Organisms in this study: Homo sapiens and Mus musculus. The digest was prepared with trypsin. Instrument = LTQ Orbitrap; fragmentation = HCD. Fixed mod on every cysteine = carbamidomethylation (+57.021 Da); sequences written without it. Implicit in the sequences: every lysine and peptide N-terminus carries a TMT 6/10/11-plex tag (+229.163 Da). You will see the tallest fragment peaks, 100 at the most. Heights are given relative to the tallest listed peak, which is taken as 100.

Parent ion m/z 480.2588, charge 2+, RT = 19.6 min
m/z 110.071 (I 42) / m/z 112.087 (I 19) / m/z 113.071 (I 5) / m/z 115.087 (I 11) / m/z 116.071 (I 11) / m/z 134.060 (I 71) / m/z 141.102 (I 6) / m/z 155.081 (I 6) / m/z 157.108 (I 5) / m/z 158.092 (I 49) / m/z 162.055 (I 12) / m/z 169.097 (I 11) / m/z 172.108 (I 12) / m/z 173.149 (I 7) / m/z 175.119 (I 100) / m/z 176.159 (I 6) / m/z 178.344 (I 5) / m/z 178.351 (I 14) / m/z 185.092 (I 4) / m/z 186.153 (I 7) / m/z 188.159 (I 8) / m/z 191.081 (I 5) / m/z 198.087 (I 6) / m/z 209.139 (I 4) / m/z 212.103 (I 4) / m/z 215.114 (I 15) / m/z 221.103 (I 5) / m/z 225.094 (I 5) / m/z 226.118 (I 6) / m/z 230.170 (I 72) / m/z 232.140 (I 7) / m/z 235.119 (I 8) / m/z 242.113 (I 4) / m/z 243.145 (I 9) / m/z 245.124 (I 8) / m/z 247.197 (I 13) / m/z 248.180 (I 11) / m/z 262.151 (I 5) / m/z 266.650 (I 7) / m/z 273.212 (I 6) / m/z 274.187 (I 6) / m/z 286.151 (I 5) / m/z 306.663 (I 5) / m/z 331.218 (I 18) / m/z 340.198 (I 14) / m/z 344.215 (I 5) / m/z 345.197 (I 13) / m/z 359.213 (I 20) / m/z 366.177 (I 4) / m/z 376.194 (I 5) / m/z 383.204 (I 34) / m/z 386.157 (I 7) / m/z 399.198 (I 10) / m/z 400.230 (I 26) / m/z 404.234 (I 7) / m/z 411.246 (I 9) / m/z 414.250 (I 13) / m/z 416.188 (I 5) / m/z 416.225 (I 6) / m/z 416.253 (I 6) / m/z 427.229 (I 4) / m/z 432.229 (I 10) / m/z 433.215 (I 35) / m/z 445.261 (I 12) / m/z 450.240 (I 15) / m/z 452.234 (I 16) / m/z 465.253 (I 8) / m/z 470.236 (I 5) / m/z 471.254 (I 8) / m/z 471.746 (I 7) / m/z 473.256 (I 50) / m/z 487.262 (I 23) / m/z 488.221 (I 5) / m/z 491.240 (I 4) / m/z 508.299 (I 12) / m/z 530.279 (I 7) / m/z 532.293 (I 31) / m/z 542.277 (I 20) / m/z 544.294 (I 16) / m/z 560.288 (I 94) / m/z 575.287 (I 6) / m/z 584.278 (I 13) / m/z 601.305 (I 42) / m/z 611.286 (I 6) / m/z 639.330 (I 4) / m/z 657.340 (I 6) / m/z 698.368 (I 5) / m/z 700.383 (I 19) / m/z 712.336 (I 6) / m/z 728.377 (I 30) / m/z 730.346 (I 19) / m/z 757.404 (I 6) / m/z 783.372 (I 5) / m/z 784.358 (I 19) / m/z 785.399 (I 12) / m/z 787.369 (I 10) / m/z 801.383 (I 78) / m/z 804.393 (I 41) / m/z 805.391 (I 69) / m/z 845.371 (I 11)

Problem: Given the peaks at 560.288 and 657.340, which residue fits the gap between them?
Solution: They sit 97.052 apart, and that matches proline (P) (residue mass 97.053).

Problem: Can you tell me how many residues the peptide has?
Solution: 7 amino acid residues.

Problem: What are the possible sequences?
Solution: ENSPAGR
Posterior probability: 0.99

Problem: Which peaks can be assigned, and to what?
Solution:
112.087 → immonium R-NH3
157.108 → y1-H2O
158.092 → y1-NH3
175.119 → y1
215.114 → y2-NH3
226.118 → PAG internal
230.170 → cleaved tag
232.140 → y2
286.151 → y3-NH3
331.218 → a1
359.213 → b1
383.204 → y4-NH3
400.230 → y4
445.261 → a2
470.236 → y5-NH3
471.254 → precursor-H2O++
471.746 → precursor-NH3++
473.256 → b2
487.262 → y5
532.293 → a3
542.277 → b3-H2O
560.288 → b3
584.278 → y6-NH3
601.305 → y6
639.330 → b4-H2O
657.340 → b4
700.383 → a5
728.377 → b5
757.404 → a6
785.399 → b6